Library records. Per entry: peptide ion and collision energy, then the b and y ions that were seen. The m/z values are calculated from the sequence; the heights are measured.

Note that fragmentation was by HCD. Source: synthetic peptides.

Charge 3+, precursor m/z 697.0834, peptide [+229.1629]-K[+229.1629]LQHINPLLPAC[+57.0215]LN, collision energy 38
1) 133.061 Th / 10 (y1)
2) 246.145 Th / 3 (y2)
3) 294.218 Th / 1 (b1 2+)
4) 406.175 Th / 3 (y3)
5) 414.789 Th / 3 (b3 2+)
6) 483.318 Th / 35 (b4 2+)
7) 539.860 Th / 25 (b5 2+)
8) 574.265 Th / 7 (y5)
9) 587.428 Th / 4 (b1)
10) 596.882 Th / 100 (b6 2+)
11) 645.408 Th / 36 (b7 2+)
12) 700.512 Th / 2 (b2)
13) 701.950 Th / 51 (b8 2+)
14) 758.492 Th / 22 (b9 2+)
15) 828.571 Th / 3 (b3)
16) 842.537 Th / 1 (b11 2+)
17) 965.630 Th / 5 (b4)
18) 1078.714 Th / 3 (b5)
19) 1192.757 Th / 4 (b6)

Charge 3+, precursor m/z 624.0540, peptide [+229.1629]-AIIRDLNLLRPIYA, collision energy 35
1) 253.118 Th / 81 (y2)
2) 342.242 Th / 32 (b4 2+)
3) 399.755 Th / 100 (b5 2+)
4) 414.291 Th / 42 (b2)
5) 463.255 Th / 28 (y4)
6) 513.319 Th / 51 (b7 2+)
7) 527.375 Th / 26 (b3)
8) 569.861 Th / 92 (b8 2+)
9) 626.403 Th / 55 (b9 2+)
10) 704.453 Th / 25 (b10 2+)
11) 732.440 Th / 47 (y6)
12) 845.524 Th / 40 (y7)
13) 959.567 Th / 38 (y8)
14) 1072.651 Th / 25 (y9)

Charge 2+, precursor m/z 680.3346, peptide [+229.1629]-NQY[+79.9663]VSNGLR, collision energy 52
1) 175.119 Th / 100 (y1)
2) 288.203 Th / 8 (y2)
3) 344.213 Th / 54 (b1)
4) 345.224 Th / 24 (y3)
5) 459.267 Th / 8 (y4)
6) 472.272 Th / 75 (b2)
7) 546.299 Th / 7 (y5)
8) 645.368 Th / 3 (y6)
9) 715.301 Th / 20 (b3)
10) 814.370 Th / 2 (b4)
11) 1016.456 Th / 2 (y8)

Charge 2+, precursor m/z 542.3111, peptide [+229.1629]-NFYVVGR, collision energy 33
1) 175.119 Th / 87 (y1)
2) 232.140 Th / 9 (y2)
3) 331.209 Th / 19 (y3)
4) 344.213 Th / 30 (b1)
5) 430.277 Th / 12 (y4)
6) 491.282 Th / 44 (b2)
7) 593.341 Th / 16 (y5)
8) 654.345 Th / 71 (b3)
9) 740.409 Th / 27 (y6)
10) 753.413 Th / 100 (b4)
11) 852.482 Th / 33 (b5)
12) 909.503 Th / 24 (b6)

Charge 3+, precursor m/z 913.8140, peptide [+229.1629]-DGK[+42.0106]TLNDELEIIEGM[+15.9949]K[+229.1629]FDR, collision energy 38
1) 175.119 Th / 100 (y1)
2) 286.666 Th / 2 (b3 2+)
3) 290.146 Th / 7 (y2)
4) 337.190 Th / 8 (b4 2+)
5) 345.197 Th / 50 (b1)
6) 393.732 Th / 5 (b5 2+)
7) 397.740 Th / 10 (y4 2+)
8) 402.219 Th / 11 (b2)
9) 437.214 Th / 8 (y3)
10) 450.753 Th / 4 (b6 2+)
11) 499.768 Th / 13 (y6 2+)
12) 508.267 Th / 26 (b7 2+)
13) 564.289 Th / 9 (y7 2+)
14) 572.324 Th / 49 (b3)
15) 572.788 Th / 13 (b8 2+)
16) 620.831 Th / 5 (y8 2+)
17) 629.330 Th / 9 (b9 2+)
18) 673.372 Th / 45 (b4)
19) 677.374 Th / 3 (y9 2+)
20) 693.851 Th / 1 (b10 2+)
21) 786.456 Th / 26 (b5)
22) 794.472 Th / 4 (y4)
23) 862.958 Th / 1 (y12 2+)
24) 900.499 Th / 15 (b6)
25) 998.529 Th / 4 (y6)
26) 1015.526 Th / 28 (b7)
27) 1127.572 Th / 4 (y7)
28) 1144.568 Th / 25 (b8)
29) 1225.648 Th / 2 (b17 2+)
30) 1240.656 Th / 3 (y8)
31) 1257.652 Th / 6 (b9)
32) 1283.161 Th / 2 (b18 2+)
33) 1386.695 Th / 13 (b10)
34) 1482.782 Th / 2 (y10)
35) 1499.779 Th / 3 (b11)